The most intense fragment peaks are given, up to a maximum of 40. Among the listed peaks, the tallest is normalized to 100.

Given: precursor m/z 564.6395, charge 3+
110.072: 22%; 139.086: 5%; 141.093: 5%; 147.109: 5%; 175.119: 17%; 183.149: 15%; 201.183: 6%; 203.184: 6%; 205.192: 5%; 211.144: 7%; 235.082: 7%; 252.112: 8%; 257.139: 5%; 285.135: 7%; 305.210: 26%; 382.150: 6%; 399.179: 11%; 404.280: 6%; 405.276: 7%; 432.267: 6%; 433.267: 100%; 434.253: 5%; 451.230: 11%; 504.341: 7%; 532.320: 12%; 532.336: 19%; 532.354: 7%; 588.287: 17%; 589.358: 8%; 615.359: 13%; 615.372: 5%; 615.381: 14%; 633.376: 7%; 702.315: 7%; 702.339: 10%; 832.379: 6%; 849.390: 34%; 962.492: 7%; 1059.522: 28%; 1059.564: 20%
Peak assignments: 175.12 y(1) +R | 451.23 y(3) +FE | 588.29 y(4) +H | 702.34 y(5) +N | 849.39 y(6) +F | 962.49 y(7) +L | 1059.52 y(8) +P | 433.27 b(1) +(+304.21)-Q | 532.34 b(2) +V | 633.38 b(3) +T | 832.38 y(6)-NH3 | 615.38 b(3)-H2O | 405.28 a(1) | 504.34 a(2) | 183.15 int. PL-CO | 211.14 int. PL | 257.14 int. HF-CO | 285.14 int. HF | 399.18 int. FNH | 110.07 imm H | 305.21 whole tag
Peptide matches:
#1 (+304.21)-QVTPLFNHFER, 0.99
Mods: an iTRAQ 8-plex tag on the N-terminus
Source protein: Aminopeptidase N (ANPEP, P79171)

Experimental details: The biological source of the sample is Felis catus. Sample conditions: time: 7 days post-infection. Peptides were generated by digestion with trypsin. The measurements were made on TripleTOF 5600.